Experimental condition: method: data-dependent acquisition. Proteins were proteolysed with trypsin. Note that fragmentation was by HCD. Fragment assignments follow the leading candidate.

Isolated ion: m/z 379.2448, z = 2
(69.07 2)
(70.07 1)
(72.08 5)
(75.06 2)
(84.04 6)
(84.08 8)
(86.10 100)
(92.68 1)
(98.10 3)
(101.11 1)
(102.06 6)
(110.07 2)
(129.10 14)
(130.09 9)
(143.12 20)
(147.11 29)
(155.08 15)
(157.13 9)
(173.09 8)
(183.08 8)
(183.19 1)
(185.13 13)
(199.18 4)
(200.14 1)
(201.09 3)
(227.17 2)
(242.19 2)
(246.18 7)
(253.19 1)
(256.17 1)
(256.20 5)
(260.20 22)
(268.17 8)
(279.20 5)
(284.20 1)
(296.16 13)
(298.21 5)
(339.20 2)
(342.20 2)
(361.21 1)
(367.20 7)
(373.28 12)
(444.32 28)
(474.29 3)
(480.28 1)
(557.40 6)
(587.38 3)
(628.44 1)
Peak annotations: y1 +K at 147.11, y2 +L at 260.20, y3 +L at 373.28, y4 +A at 444.32, y5 +I at 557.40, y5++ at 279.20, y6 +A at 628.44, b2 +EA at 201.09, y1-H2O at 129.10, y1-NH3 at 130.09, y2-H2O at 242.19, b2-H2O at 183.08, b3-H2O at 296.16, b4-H2O at 367.20, b5-H2O at 480.28, a1 at 102.06, a2 at 173.09, int AI-CO at 157.13, int AI at 185.13, int LL-CO at 199.18, int LL at 227.17, int AIA at 256.17, int IAL at 298.21, imm E-H2O at 84.04, imm K-NH3 at 84.08, imm L/I at 86.10, imm K at 101.11
Peptide matches:
1. EAIALLK 99%
Modified residues: none | Formula: C35H64N8O10 | Share of listed intensity explained: 79% | Cleavages seen: 6 of 6 | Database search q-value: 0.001 | Observed mass: 756.475 Da | Residues the ladder does not order: none